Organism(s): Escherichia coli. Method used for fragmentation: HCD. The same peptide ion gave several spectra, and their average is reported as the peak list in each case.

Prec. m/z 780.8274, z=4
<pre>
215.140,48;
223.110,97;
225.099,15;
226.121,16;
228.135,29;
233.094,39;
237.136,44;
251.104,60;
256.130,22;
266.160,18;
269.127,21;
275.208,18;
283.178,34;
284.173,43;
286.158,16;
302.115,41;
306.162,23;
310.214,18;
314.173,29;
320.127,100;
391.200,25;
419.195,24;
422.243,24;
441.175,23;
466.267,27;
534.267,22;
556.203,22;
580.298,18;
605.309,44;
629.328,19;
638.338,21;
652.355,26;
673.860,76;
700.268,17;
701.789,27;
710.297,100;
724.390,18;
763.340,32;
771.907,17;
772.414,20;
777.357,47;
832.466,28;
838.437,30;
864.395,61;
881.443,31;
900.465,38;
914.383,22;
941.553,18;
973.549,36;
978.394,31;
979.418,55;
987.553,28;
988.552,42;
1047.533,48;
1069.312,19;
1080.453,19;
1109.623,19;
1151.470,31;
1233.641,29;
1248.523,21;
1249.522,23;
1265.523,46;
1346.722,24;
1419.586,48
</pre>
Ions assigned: 223.110 = a2, 233.094 = b2-H2O, 251.104 = b2, 256.130 = int. TPG, 266.160 = y2-H2O, 269.127 = int. PGN, 284.173 = y2, 286.158 = int. VW, 320.127 = b3-H2O, 419.195 = b4-H2O, 441.175 = int. PGNGD, 534.267 = y4, 556.203 = int. PGNGDD, 605.309 = y5, 701.789 = y14-NH3++, 710.297 = y14++, 777.357 = y7, 864.395 = y8, 979.418 = y9, 1151.470 = y11, 1249.522 = y23++, 1265.523 = y12, 1419.586 = y14
Suggested sequence: YSSVWFDSNDHYVTPGNGDDSGDASYHK, 90%
Mods: none | Chemical formula: C136H182N36O50